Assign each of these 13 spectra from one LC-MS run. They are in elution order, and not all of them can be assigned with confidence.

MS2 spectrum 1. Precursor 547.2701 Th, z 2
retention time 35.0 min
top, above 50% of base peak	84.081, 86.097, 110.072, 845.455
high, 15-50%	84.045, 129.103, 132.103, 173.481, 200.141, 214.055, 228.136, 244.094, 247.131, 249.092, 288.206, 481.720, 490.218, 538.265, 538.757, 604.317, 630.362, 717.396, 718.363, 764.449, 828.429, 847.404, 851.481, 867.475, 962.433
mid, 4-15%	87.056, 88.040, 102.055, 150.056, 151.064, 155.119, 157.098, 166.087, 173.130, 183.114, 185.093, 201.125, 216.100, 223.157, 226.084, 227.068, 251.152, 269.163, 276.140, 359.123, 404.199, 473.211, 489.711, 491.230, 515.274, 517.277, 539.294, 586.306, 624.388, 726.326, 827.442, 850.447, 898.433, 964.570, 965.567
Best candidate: TM[+15.9949]QSLNDRL (very strong)
PTMs: oxidation on M2 | Molecular formula: C43H76N14O17S | Monoisotopic mass: 1092.5234 Da | Explained intensity: 37% | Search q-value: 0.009 | Measured neutral mass: 1092.526 Da
Annotated peaks:
132.103,y1 +L
288.206,y2 +R
517.277,y4 +ND
630.362,y5 +L
717.396,y6 +S
845.455,y7 +Q
249.092,b2 +TM[+15.9949]
481.720,b8^2
827.442,y7-18
828.429,y7-17
185.093,b2-64
473.211,b8-17^2
515.274,parent-64^2
538.265,parent-18^2
538.757,parent-17^2
84.045,imm. Q-17
86.097,imm. L/I
87.056,imm. N
88.040,imm. D

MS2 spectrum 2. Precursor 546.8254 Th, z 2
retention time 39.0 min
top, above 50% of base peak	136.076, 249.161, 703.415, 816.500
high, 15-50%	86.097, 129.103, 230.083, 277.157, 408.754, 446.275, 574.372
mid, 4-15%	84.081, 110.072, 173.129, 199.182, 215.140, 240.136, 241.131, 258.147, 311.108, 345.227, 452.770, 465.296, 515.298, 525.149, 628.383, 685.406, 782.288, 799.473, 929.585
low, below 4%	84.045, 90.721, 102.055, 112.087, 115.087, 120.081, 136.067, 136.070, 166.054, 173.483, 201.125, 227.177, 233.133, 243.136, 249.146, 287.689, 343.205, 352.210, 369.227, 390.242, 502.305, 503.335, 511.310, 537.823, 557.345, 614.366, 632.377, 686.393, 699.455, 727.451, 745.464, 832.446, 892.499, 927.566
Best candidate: YLLEKTRVA (very strong)
PTMs: none | Molecular formula: C50H85N13O14 | Monoisotopic mass: 1091.6339 Da | Explained intensity: 81% | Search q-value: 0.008 | Taxon: Homo sapiens | Measured neutral mass: 1091.636 Da
Annotated peaks:
345.227,y3 +RVA
446.275,y4 +T
574.372,y5 +K
287.689,y5^2
703.415,y6 +E
352.210,y6^2
816.500,y7 +L
408.754,y7^2
929.585,y8 +L
465.296,y8^2
277.157,b2 +YL
390.242,b3 +L
452.770,b7^2
502.305,b8^2 +V
557.345,y5-17
685.406,y6-18
686.393,y6-17
343.205,y6-18^2
799.473,y7-17
249.161,a2
537.823,parent-18^2
199.182,internal LL-28
215.140,internal LE-28
227.177,internal LL
240.136,internal EK-18
243.136,internal LE
258.147,internal EK
515.298,internal EKTR
84.045,imm. E-18
84.081,imm. K-17
86.097,imm. L/I
102.055,imm. E
112.087,imm. R-17
136.076,imm. Y

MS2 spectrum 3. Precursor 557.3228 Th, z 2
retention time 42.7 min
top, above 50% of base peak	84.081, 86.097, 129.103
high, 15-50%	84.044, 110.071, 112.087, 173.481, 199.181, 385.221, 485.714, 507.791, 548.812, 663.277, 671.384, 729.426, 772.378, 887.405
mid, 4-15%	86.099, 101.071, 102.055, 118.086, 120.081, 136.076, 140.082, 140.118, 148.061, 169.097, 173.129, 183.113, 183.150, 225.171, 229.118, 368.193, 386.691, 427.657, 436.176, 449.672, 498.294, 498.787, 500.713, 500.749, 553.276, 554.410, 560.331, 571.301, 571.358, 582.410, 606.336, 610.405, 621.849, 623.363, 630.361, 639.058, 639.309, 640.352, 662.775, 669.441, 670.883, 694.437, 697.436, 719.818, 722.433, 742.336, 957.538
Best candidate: no peptide assigned
Measured neutral mass: 1112.631 Da

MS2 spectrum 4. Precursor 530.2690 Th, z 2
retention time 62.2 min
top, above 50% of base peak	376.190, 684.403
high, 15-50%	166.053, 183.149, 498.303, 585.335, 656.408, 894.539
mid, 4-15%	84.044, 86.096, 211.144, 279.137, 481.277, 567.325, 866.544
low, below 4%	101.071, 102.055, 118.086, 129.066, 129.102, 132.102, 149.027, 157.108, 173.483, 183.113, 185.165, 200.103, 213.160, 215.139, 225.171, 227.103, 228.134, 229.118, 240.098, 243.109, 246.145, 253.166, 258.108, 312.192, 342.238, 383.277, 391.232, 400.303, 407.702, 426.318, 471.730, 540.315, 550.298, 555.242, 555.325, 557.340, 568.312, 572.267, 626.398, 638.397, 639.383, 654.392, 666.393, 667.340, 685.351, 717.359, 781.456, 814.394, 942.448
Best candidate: QNIDTLEQV (weak) or NASIGELEQV (very weak)
The fragments do not clearly separate these candidates.
Measured neutral mass: 1058.523 Da
Annotated peaks for the leading candidate:
118.086,y1 +V
246.145,y2 +Q
243.109,b2 +QN
572.267,b5 +IDT
685.351,b6 +L
814.394,b7 +E
942.448,b8 +Q
228.134,y2-18
229.118,y2-17
555.242,b5-17
667.340,b6-18
101.071,a1
84.044,imm. E-18
86.096,imm. L/I
102.055,imm. E
Looks chimeric with: RLIDSVPLM[+15.9949] (2+), giving y1 166.053, y2 279.137, y3 376.190, b3 383.277, b4 498.303, b5 585.335, b6 684.403, b7 781.456, b8 894.539

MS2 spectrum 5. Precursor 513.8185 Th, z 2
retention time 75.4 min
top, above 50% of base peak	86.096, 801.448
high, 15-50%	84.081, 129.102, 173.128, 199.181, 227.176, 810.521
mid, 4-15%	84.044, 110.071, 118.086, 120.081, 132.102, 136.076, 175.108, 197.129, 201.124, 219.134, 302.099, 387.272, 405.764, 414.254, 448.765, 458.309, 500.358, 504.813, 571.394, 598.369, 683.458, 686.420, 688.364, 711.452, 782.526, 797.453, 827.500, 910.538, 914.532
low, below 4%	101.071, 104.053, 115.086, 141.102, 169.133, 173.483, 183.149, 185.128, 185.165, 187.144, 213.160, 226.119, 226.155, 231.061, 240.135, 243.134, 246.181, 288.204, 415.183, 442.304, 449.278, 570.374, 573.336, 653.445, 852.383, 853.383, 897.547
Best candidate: unassigned
Measured neutral mass: 1025.622 Da
Seems to contain ions of: IIDDALVRL (2+), giving y1 132.102, b2 227.176, y2 288.204, y3 387.272, y4 500.358, y5 571.394, y6 686.420, y7 801.448, y8 914.532

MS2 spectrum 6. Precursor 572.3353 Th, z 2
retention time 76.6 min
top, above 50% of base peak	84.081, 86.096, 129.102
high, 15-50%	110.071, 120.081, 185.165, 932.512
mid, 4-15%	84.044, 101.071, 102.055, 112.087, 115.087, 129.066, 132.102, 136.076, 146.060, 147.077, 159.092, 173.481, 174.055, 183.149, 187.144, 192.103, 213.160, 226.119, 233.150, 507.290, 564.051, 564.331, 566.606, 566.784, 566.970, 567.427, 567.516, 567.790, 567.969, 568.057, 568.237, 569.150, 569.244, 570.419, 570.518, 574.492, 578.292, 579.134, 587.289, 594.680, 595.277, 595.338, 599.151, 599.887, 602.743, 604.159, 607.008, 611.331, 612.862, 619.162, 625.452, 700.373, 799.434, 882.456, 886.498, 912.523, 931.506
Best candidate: not identified
Measured neutral mass: 1142.656 Da

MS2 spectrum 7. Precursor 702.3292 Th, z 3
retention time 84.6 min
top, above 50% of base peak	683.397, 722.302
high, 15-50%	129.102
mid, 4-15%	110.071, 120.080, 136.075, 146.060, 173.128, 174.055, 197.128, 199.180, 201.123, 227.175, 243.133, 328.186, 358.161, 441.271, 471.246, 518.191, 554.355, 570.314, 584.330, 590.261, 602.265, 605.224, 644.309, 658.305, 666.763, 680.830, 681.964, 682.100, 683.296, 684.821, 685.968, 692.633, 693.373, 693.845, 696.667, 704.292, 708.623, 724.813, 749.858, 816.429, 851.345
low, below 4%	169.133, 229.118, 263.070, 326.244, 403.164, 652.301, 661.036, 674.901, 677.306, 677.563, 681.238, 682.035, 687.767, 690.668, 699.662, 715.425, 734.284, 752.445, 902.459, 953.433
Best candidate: unidentified
Measured neutral mass: 2103.966 Da

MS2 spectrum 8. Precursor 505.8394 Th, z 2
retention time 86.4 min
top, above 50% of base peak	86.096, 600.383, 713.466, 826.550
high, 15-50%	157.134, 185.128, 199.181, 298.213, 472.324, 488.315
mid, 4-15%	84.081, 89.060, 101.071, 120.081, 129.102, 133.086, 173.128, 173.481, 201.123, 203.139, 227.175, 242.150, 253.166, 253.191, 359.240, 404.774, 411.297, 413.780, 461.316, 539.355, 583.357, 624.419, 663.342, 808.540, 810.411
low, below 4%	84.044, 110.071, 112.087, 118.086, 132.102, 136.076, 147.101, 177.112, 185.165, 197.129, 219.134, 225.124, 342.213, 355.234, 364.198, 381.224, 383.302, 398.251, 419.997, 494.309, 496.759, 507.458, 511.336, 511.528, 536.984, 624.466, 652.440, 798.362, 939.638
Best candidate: ALLLQLRLA (very strong)
PTMs: none | Molecular formula: C47H87N13O11 | Monoisotopic mass: 1009.6648 Da | Explained intensity: 76% | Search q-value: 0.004 | Taxon: Homo sapiens | Measured neutral mass: 1009.664 Da
Annotated peaks:
203.139,y2 +LA
359.240,y3 +R
472.324,y4 +L
600.383,y5 +Q
713.466,y6 +L
826.550,y7 +L
413.780,y7^2
939.638,y8 +L
185.128,b2 +AL
298.213,b3 +L
411.297,b4 +L
539.355,b5 +Q
652.440,b6 +L
808.540,b7 +R
404.774,b7^2
461.316,b8^2 +L
342.213,y3-17
583.357,y5-17
157.134,a2
383.302,a4
199.181,internal LL-28
227.175,internal LL
242.150,internal LQ
355.234,internal LLQ
398.251,internal QLR
511.336,internal LQLR
84.044,imm. Q-17
86.096,imm. L/I
101.071,imm. Q
112.087,imm. R-17

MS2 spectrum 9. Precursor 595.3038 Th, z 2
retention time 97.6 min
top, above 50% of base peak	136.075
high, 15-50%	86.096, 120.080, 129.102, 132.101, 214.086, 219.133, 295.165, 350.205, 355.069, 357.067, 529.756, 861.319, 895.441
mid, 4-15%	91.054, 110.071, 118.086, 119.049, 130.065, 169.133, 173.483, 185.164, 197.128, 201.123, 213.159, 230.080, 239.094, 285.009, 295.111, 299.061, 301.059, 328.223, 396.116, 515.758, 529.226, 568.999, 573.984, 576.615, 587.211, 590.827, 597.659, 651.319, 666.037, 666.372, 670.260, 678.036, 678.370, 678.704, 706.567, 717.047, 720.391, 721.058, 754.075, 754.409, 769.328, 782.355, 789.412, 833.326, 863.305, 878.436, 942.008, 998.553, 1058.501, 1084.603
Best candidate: FM[+15.9949]LKDMLYL (moderate)
Measured neutral mass: 1188.593 Da
Annotated peaks:
132.101,y1 +L
295.165,y2 +Y
295.111,b2 +FM[+15.9949]
651.319,b5 +LKD
782.355,b6 +M
895.441,b7 +L
1058.501,b8 +Y
529.756,b8^2
86.096,imm. L/I
120.080,imm. F
136.075,imm. Y

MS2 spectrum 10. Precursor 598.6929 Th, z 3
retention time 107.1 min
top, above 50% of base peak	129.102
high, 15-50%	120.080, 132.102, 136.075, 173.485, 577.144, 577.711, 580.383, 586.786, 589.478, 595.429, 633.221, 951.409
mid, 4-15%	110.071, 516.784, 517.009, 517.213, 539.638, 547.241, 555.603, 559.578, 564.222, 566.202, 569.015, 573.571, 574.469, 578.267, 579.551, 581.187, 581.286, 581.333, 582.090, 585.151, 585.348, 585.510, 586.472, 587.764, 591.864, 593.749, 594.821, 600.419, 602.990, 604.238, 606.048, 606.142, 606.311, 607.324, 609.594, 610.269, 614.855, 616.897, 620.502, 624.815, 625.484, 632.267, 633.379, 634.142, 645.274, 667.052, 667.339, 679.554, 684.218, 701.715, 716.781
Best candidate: no peptide assigned
Measured neutral mass: 1793.057 Da

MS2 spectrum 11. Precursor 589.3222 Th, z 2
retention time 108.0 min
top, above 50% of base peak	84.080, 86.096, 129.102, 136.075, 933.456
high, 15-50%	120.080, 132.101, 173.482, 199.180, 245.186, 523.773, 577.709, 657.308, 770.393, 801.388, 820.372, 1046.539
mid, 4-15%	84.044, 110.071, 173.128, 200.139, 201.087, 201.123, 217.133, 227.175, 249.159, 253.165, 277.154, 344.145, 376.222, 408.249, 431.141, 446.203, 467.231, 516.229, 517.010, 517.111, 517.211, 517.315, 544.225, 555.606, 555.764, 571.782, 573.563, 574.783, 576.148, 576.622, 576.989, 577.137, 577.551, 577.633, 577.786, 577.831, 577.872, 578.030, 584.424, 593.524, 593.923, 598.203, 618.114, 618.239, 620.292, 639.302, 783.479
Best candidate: LLAEDDIYLL (strong)
PTMs: none | Molecular formula: C55H88N10O18 | Monoisotopic mass: 1176.6278 Da | Explained intensity: 45% | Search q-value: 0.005 | Taxon: Homo sapiens | Measured neutral mass: 1176.630 Da
Annotated peaks:
132.101,y1 +L
245.186,y2 +L
408.249,y3 +Y
227.175,b2 +LL
657.308,b6
770.393,b7 +I
933.456,b8 +Y
1046.539,b9 +L
639.302,b6-18
199.180,a2
201.087,internal AE
249.159,internal IY-28
277.154,internal IY
344.145,internal DDI
431.141,internal AEDD
84.044,imm. E-18
86.096,imm. L/I
136.075,imm. Y

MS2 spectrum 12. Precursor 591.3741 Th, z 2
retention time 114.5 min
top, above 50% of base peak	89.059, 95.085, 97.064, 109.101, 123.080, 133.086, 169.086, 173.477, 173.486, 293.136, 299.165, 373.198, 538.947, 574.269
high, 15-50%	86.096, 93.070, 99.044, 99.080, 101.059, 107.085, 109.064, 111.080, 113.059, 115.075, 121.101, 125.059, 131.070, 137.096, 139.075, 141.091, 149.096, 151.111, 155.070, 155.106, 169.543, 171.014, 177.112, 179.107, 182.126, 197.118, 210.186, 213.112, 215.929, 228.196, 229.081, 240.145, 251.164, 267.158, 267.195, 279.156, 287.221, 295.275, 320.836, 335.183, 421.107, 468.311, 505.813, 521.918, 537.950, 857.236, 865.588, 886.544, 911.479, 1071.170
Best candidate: no reliable match
Measured neutral mass: 1180.734 Da

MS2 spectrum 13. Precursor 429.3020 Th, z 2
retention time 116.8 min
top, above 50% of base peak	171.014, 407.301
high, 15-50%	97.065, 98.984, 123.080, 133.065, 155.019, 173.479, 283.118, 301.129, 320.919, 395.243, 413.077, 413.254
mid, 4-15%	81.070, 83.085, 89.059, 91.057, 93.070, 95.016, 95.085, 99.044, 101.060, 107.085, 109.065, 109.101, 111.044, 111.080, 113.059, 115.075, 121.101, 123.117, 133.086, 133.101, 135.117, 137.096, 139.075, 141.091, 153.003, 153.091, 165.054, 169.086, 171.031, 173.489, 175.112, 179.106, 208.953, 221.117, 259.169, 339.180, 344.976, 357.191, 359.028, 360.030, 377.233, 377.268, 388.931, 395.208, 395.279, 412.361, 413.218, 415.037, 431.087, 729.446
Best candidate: unidentified
Measured neutral mass: 856.589 Da

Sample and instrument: Organism of origin: Homo sapiens. Conditions of this sample: run type: fraction series; strain: SK-N-MC expressing HLA-A*02:01; material: cells; health: Ewing sarcoma; treatment: interferon gamma; dose: 100 IU/mL; time: 24 h; extract: HLA class I peptides (bb7.2 immunoprecipitation); fraction: 6. Undigested sample; no protease applied. MS2 spectra: HCD, acquired on Orbitrap Fusion.